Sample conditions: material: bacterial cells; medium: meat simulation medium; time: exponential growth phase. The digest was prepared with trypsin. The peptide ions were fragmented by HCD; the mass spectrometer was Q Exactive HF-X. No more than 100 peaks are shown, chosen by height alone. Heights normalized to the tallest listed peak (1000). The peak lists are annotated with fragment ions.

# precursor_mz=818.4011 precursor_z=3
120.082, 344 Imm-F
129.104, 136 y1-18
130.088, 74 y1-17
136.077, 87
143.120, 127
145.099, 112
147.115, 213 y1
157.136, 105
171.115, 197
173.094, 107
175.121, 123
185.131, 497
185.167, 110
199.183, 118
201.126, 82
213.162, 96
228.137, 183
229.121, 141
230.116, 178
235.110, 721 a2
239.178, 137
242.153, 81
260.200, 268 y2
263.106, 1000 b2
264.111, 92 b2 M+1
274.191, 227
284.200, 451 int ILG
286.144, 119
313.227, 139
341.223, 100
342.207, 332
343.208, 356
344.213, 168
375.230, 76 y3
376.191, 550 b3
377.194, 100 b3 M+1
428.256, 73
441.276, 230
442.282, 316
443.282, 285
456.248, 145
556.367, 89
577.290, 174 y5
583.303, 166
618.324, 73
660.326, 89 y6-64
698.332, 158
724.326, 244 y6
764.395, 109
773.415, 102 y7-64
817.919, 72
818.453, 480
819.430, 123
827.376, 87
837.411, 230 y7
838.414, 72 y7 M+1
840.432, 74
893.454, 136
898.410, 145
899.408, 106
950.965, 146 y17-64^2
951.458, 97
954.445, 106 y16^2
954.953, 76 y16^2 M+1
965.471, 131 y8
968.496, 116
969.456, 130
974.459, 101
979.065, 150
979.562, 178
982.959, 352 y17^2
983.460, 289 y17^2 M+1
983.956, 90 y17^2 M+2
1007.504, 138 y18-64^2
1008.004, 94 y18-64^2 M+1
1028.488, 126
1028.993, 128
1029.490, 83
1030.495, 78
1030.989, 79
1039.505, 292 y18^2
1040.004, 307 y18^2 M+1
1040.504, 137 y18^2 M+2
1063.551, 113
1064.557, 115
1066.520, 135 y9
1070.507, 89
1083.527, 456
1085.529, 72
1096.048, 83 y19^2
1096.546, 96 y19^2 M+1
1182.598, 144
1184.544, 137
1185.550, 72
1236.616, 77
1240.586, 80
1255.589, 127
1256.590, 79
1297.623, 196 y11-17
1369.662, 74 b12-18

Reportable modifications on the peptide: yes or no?
Yes, the peptide has oxidation on M16.

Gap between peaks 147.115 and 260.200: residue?
A gap of 113.085 fits leucine or isoleucine (L/I), residue mass 113.084.

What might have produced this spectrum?
DFILGPTHEETFTQLM(+15.99)SDDIK
Conf.: near certain

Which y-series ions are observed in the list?
y1, y2, y3, y5, y6, y7, y8, y9, y16, y17, y18 and y19.

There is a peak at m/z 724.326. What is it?
m/z 724.326 is due to y6, that is, the last 6 residues (MSDDIK), charge 1+.

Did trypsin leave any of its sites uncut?
Zero.

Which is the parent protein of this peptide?
Proline--tRNA ligase (proS, A0AB35G0Z0, Leuconostoc gelidum), residues 103 to 123 (other genes whose proteins hold it: 1).